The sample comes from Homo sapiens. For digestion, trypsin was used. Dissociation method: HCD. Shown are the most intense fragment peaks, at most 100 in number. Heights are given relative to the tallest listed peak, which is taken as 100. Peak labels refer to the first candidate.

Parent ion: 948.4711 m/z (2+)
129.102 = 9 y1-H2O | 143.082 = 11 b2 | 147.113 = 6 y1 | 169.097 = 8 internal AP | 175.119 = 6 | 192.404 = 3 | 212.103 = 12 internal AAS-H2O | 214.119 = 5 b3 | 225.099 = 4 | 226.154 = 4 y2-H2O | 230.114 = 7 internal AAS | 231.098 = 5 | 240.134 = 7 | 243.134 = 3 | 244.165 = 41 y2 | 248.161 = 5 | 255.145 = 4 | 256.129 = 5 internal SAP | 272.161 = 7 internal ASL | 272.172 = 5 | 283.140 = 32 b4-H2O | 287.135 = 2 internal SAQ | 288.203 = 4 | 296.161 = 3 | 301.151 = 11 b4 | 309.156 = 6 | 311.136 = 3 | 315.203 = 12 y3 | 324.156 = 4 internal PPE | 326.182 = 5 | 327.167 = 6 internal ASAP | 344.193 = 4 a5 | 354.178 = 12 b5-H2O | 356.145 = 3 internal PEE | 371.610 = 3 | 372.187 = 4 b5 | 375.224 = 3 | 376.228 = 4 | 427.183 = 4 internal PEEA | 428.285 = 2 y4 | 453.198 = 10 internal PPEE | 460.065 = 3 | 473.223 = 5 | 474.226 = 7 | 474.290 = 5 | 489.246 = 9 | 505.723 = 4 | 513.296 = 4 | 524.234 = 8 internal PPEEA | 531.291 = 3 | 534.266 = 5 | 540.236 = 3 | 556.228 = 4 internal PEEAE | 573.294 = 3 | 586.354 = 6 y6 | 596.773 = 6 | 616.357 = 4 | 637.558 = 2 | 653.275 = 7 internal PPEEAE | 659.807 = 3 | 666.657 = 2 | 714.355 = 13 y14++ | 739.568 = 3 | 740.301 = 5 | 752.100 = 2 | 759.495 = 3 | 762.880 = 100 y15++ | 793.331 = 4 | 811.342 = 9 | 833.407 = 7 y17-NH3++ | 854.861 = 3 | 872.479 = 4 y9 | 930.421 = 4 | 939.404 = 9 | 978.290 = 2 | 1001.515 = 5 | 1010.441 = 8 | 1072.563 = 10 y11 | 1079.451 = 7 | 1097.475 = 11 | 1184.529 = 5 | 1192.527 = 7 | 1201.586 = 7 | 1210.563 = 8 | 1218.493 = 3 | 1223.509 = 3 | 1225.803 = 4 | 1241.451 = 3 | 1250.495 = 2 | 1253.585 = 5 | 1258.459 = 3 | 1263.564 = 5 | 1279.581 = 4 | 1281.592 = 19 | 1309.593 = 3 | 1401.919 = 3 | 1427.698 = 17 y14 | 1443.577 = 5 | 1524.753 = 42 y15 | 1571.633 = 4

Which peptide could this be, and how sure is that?
AAASAPPEEAESAQASLAPK - almost certain

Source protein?
C2 domain-containing protein 2 (C2CD2, Q9Y426), residues 554 to 573.